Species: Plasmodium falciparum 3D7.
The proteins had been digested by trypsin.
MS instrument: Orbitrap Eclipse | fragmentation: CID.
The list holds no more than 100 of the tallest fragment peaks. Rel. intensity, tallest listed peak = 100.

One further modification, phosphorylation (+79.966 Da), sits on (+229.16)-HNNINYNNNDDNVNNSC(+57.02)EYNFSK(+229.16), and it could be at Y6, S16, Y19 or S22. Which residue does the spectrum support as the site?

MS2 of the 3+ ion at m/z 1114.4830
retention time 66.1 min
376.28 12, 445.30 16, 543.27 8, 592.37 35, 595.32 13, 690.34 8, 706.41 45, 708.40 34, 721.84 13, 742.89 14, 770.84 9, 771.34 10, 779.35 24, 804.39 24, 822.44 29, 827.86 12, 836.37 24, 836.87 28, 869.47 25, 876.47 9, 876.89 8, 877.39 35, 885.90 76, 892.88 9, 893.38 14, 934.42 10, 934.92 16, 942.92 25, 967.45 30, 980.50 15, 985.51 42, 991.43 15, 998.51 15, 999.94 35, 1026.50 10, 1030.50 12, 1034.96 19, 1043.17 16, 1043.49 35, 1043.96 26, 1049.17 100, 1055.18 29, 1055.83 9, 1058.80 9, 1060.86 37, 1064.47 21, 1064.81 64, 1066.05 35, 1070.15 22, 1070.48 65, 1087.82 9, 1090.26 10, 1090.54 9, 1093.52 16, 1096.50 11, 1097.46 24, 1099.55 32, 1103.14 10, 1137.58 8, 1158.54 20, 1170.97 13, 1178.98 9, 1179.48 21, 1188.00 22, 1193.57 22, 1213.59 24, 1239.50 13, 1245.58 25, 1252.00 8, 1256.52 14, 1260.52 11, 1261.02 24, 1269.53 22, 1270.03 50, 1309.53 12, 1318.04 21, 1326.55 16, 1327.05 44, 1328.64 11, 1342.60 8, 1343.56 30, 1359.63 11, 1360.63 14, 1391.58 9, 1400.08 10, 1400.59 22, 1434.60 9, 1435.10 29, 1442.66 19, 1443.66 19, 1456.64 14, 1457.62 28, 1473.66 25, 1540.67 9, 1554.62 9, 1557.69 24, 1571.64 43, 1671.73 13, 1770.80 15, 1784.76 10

The evidence from y_4 at 804.39, b_19 2+ at 1269.53 and b_21 2+ at 1400.08 fits S22 and not Y19. For y_4 at 804.39, y_5 at 967.45 and b_18 2+ at 1188.00, S22 gives a match and placement on S16 gives none. What is seen for b_13 2+ at 885.90, b_6 at 985.51 and y_10 at 1571.64 fits S22 and does not fit Y6. The modification lies on S22, hence (+229.16)-HNNINYNNNDDNVNNSC(+57.02)EYNFS(+79.97)K(+229.16).

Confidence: 99%
Matched peaks: 376.28 y_1 | 543.27 y_2 | 690.34 y_3 | 804.39 y_4 | 967.45 y_5 | 1096.50 y_6 | 1256.52 y_7 | 1343.56 y_8 | 1571.64 y_10 | 1784.76 y_12 | 892.88 y_12 2+ | 1178.98 y_17 2+ | 595.32 b_3 | 708.40 b_4 | 822.44 b_5 | 985.51 b_6 | 1099.55 b_7 | 1213.59 b_8 | 1442.66 b_10 | 721.84 b_10 2+ | 1557.69 b_11 | 779.35 b_11 2+ | 1671.73 b_12 | 836.37 b_12 2+ | 1770.80 b_13 | 885.90 b_13 2+ | 942.92 b_14 2+ | 999.94 b_15 2+ | 1188.00 b_18 2+ | 1269.53 b_19 2+ | 1326.55 b_20 2+ | 1400.08 b_21 2+ | 445.30 y_2-H3PO4 | 592.37 y_3-H3PO4 | 706.41 y_4-H3PO4 | 869.47 y_5-H3PO4 | 998.51 y_6-H3PO4 | 1158.54 y_7-H3PO4 | 1239.50 y_7-NH3 | 1245.58 y_8-H3PO4 | 1359.63 y_9-H3PO4 | 1473.66 y_10-H3PO4 | 1554.62 y_10-NH3 | 1540.67 b_11-NH3 | 770.84 b_11-NH3 2+ | 827.86 b_12-NH3 2+ | 876.89 b_13-H2O 2+ | 877.39 b_13-NH3 2+ | 934.42 b_14-NH3 2+ | 991.43 b_15-NH3 2+ | 1034.96 b_16-NH3 2+ | 1179.48 b_18-NH3 2+ | 1261.02 b_19-NH3 2+ | 1318.04 b_20-NH3 2+ | 1391.58 b_21-NH3 2+ | 1434.60 b_22-H3PO4 2+ | 771.34 b_11-NH3 2+ isotope | 836.87 b_12 2+ isotope | 893.38 y_12 2+ isotope | 934.92 b_14-NH3 2+ isotope | 1270.03 b_19 2+ isotope | 1327.05 b_20 2+ isotope | 1360.63 y_9-H3PO4 isotope | 1400.59 b_21 2+ isotope | 1435.10 b_22-H3PO4 2+ isotope | 1443.66 b_10 isotope